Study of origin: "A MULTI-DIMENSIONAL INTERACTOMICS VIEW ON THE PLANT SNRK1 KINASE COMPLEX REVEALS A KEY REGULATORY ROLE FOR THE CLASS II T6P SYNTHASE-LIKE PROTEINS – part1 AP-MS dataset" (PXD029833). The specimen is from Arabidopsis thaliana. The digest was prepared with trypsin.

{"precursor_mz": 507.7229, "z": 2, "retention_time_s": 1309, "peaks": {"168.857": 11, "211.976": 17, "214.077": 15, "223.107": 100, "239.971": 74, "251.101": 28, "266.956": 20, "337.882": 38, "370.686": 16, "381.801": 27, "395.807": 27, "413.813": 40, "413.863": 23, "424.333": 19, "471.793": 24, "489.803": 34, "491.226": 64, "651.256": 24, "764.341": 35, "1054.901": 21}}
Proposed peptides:
- SYIC(cam)PSC(cam)K [90%]
Precursor mass error: +0.2 ppm
Bonds covered: 3 of 7
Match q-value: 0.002
Order not fixed by the main ion series: S1-Y2, P5-K8
Fragment annotation: a2 = 223.107, b2 = 251.101, y4 = 491.226, y5 = 651.256, y6 = 764.341